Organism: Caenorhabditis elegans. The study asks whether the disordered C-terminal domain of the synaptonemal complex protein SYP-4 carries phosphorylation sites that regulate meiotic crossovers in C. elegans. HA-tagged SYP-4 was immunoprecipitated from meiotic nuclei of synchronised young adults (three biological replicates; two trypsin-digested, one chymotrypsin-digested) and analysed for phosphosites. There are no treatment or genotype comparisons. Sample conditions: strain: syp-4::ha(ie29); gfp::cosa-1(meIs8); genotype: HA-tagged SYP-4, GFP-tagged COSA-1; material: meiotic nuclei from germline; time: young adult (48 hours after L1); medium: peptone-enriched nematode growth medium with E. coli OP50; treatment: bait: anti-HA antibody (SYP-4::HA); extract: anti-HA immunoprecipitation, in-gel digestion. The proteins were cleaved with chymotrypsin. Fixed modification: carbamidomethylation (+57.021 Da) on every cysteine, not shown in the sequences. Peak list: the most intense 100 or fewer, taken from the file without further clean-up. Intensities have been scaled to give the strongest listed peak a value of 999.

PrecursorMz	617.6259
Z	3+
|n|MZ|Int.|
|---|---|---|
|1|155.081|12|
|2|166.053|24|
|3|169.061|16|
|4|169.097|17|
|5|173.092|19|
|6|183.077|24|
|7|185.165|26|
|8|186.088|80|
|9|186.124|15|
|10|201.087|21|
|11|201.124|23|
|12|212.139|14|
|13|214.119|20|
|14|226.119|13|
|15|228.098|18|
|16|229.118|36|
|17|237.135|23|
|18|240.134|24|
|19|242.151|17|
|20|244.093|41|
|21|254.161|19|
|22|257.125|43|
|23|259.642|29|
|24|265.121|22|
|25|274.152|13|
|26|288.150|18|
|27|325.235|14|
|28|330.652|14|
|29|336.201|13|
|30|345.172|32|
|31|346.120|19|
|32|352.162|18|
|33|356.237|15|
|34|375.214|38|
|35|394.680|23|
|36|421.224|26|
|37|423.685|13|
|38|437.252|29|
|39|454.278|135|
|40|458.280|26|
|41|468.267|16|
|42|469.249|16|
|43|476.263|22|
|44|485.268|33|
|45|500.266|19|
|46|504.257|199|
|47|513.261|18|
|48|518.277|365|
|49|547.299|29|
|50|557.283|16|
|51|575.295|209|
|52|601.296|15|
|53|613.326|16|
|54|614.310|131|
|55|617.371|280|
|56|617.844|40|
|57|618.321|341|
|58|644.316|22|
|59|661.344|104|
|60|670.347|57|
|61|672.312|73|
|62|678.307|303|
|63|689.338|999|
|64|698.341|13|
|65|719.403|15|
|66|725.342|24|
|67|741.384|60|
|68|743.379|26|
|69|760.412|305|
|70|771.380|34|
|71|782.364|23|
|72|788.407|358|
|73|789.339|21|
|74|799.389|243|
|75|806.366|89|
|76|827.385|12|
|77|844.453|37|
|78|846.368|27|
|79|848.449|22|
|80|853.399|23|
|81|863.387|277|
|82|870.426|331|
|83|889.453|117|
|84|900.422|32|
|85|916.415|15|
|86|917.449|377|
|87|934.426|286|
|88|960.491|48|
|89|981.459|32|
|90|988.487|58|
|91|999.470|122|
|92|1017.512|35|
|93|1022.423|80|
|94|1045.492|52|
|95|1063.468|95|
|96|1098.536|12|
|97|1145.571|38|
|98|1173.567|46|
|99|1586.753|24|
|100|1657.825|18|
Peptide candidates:
- RFAEANVEAGQCPRVM(ox) | 0.99
Mods: oxidation on M16
Elemental formula: C76H123N25O25S2
Calculated mass: 1849.8563 Da
Share of listed intensity explained: 78%
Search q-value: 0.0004
Order not shown by the fragments: R1-A3
Peak identities: y1 = 166.05 | internal-AE-CO = 173.09 | internal-AE-H2O = 183.08 | internal-AN = 186.09 | internal-NV-CO = 186.12 | internal-AE = 201.09 | y2-CH4SO = 201.12 | internal-NV = 214.12 | internal-VE = 229.12 | internal-PR = 254.16 | internal-AGQ = 257.13 | y4++ = 259.64 | y2 = 265.12 | b5++ = 288.15 | b6++ = 345.17 | internal-GQC = 346.12 | b3 = 375.21 | y3 = 421.22 | y7-NH3++ = 423.69 | y4-CH4SO = 454.28 | a4 = 476.26 | y4-H2O = 500.27 | b4 = 504.26 | internal-CPRV = 513.26 | y4 = 518.28 | a5 = 547.30 | b5-H2O = 557.28 | b5 = 575.30 | y5-CH4SO = 614.31 | a6 = 661.34 | b6-NH3 = 672.31 | y5 = 678.31 | b6 = 689.34 | a7 = 760.41 | b7-NH3 = 771.38 | b7 = 788.41 | y6-NH3 = 789.34 | y7-CH4SO = 799.39 | y6 = 806.37 | y7-NH3 = 846.37 | y7 = 863.39 | y8-CH4SO = 870.43 | a8 = 889.45 | b8-NH3 = 900.42 | b8 = 917.45 | y8 = 934.43 | a9 = 960.49 | b9 = 988.49 | y9-CH4SO = 999.47 | y9 = 1063.47 | y10-CH4SO = 1098.54 | a11 = 1145.57 | b11 = 1173.57 | b14 = 1586.75